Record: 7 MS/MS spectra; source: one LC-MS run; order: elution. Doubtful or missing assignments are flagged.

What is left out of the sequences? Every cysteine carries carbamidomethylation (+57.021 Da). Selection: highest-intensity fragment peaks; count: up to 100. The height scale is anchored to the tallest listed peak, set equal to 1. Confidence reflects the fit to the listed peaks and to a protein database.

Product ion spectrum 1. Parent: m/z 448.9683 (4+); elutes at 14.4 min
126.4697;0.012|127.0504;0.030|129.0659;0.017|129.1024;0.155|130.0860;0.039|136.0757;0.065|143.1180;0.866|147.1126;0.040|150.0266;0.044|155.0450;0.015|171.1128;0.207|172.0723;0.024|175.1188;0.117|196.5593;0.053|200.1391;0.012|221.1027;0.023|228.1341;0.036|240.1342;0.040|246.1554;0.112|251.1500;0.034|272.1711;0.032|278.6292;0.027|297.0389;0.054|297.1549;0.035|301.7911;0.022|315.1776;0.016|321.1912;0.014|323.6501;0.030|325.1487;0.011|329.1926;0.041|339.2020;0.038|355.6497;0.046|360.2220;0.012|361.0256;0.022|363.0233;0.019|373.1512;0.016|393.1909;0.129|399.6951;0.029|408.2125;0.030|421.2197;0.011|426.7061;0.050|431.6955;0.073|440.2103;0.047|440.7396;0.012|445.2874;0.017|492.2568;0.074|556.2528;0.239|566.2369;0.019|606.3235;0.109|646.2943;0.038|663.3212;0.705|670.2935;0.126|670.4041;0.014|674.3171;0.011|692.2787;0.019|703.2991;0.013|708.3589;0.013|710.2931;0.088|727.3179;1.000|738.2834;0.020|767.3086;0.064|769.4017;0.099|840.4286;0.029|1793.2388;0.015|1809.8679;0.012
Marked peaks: nothing assigned
Match: no confident match
Some peaks fit a peptide that may have been co-isolated: GLGNYM[+15.9949]AR (2+, m/z 449.22): b2 (171.1128); y1 (175.1188); b3 (228.1341); y2 (246.1554); y3 (393.1909); y4 (556.2528); y5 (670.2935); y6 (727.3179)

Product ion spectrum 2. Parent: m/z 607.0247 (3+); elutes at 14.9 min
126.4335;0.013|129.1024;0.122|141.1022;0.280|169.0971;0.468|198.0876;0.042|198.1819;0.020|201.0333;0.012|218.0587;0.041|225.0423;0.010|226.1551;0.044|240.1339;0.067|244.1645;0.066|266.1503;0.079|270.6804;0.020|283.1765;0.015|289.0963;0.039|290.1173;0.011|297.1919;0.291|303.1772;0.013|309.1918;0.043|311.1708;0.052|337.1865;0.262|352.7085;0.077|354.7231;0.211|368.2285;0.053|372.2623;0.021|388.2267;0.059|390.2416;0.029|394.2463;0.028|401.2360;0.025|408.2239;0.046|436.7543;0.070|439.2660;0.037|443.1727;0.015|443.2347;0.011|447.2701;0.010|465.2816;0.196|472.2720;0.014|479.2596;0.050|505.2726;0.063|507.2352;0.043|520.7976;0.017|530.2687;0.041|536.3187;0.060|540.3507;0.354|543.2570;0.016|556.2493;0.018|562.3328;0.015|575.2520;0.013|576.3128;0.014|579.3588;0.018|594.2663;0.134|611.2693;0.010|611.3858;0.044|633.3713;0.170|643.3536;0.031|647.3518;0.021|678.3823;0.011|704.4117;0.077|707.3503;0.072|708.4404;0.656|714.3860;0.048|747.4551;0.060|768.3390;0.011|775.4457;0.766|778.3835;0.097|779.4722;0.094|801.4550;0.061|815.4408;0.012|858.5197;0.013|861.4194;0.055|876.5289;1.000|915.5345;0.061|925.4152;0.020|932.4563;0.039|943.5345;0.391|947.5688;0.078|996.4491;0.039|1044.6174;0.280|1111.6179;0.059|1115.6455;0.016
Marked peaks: nothing assigned
Match: no confident match
Some peaks fit a peptide that may have been co-isolated: GCAM[+15.9949]ALSGM[+15.9949]GAR (2+, m/z 607.26): b2 (218.0587); b3 (289.0963); y3 (303.1772); y5 (507.2352); y6 (594.2663); y7 (707.3503); y8 (778.3835)

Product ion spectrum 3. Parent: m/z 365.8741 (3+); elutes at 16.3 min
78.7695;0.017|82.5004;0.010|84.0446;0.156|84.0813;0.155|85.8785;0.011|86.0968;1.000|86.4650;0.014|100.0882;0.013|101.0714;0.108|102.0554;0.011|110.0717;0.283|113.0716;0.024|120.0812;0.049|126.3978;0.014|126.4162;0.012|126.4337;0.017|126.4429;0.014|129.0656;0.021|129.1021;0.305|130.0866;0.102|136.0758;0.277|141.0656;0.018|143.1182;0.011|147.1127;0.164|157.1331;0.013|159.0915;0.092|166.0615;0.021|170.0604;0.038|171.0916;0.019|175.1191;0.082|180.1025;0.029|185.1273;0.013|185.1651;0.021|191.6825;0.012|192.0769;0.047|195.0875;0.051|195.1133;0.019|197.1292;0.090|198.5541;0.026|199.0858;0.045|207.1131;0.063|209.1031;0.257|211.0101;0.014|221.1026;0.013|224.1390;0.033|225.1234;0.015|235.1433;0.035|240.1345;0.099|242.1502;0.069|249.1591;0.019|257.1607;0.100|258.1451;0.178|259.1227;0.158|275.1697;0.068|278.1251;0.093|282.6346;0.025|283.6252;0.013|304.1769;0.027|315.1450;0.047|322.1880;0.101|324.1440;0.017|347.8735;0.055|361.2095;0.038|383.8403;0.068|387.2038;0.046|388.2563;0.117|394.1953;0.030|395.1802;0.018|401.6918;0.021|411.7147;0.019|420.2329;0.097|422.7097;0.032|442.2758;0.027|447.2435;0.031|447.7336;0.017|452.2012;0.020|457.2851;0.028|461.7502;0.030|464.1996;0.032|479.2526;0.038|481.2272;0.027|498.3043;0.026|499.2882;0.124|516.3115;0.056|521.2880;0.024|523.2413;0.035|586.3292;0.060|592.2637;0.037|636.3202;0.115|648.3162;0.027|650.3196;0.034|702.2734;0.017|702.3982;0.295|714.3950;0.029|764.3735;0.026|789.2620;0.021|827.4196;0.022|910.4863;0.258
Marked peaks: nothing assigned
Match: unknown

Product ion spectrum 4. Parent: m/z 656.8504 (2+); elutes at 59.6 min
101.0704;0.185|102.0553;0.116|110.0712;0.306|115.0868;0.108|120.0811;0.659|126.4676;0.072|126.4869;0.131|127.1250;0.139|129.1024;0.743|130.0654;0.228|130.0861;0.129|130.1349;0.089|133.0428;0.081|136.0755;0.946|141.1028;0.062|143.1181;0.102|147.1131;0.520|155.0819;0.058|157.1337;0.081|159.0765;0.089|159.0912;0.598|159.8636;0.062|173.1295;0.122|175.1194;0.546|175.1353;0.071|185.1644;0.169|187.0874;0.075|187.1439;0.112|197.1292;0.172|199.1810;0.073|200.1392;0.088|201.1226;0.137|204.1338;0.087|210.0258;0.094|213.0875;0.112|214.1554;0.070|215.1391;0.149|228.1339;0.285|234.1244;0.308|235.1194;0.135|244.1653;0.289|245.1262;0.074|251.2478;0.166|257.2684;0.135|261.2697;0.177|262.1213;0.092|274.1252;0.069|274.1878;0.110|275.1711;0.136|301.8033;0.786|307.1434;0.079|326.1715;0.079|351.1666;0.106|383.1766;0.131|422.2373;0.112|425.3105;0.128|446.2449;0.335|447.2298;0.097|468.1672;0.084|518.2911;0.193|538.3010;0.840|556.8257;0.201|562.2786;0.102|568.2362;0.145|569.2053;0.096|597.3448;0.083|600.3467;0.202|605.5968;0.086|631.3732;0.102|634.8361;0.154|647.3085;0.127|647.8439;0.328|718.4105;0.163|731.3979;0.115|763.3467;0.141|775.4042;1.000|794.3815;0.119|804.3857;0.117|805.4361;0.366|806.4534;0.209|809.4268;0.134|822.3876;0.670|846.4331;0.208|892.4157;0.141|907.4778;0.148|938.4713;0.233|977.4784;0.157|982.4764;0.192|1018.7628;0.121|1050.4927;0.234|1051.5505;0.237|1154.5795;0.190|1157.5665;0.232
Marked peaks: nothing assigned
Match: no peptide assigned
Some peaks fit a peptide that may have been co-isolated: HPGWSGTVINISSISGQVK (3+, m/z 656.35): y1 (147.1131); b2 (235.1194); y5 (518.2911); y6 (631.3732); y7 (718.4105); y8 (805.4361); b8 (822.3876)

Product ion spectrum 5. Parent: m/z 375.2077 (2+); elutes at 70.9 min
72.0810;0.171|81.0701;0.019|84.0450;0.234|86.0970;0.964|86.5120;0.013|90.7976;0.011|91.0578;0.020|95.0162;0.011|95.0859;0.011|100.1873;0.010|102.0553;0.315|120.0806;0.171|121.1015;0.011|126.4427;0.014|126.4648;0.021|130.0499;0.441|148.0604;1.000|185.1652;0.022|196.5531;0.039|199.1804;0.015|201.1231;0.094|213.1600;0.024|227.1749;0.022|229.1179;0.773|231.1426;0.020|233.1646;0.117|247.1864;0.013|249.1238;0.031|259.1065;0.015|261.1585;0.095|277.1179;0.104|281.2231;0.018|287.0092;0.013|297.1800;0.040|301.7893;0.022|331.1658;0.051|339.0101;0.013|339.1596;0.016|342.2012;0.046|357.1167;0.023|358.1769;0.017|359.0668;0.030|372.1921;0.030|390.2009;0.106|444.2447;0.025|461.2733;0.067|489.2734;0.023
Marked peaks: nothing assigned
Match: no confident match

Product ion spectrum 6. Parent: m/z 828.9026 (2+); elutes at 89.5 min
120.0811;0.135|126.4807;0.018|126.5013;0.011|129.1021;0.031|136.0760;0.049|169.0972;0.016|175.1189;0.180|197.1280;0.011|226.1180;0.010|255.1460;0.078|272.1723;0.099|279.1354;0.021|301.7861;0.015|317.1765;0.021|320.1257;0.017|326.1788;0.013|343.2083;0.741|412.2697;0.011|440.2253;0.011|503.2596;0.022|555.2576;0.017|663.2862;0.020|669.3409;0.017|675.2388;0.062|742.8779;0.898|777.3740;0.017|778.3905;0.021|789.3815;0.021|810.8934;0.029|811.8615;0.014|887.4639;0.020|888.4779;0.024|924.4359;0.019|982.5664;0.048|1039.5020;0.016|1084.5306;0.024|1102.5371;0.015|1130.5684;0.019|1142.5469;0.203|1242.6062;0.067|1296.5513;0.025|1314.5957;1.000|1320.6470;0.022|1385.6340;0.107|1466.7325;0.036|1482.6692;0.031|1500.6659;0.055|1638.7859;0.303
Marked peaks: nothing assigned
Match: no confident match

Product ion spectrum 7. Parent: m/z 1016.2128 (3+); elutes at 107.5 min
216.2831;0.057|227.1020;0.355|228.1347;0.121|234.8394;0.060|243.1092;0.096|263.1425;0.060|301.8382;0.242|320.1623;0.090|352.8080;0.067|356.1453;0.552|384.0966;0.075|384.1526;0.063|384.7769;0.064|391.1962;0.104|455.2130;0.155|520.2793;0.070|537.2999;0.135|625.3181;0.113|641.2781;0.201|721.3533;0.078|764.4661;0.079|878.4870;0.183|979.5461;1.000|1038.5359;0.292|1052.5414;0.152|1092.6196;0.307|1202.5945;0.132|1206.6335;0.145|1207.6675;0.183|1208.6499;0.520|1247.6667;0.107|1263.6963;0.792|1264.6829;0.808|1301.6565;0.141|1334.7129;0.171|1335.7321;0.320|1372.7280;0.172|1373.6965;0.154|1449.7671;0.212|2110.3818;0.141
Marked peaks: y4 (537.2999); y7 (878.4870); y8 (979.5461); y9 (1092.6196); y11 (1263.6963); y12 (1334.7129); b6 (625.3181); b10 (1052.5414); b12 (1208.6499); y4-17 (520.2793); internal NAG (243.1092); internal PEE (356.1453); internal YVQ (391.1962); internal PEEV (455.2130); internal PEEVAD (641.2781)
Match: GLPEEVADKIGVYVQNAGNITDIINYIK
Match confidence: 0.90
Calculated mass: 3045.6023 Da
Mass error: +4.7 ppm
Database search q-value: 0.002
Species: Sordaria macrospora
Residues whose order the peaks leave open: G1-V6, A7-I10, G11-V12, Y13-N16, G18-N19, D22-I24, N25-K28

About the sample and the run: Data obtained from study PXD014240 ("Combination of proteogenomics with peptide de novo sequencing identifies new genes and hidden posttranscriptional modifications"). The sample is from Sordaria macrospora. Sample details: strain: R19027 (wild type); genotype: wild type; genome: PRJNA391581; material: mycelium; time: 7 days; medium: BMM liquid medium; method: trypsin digestion, pH 8. The protein sample was treated with trypsin for digestion.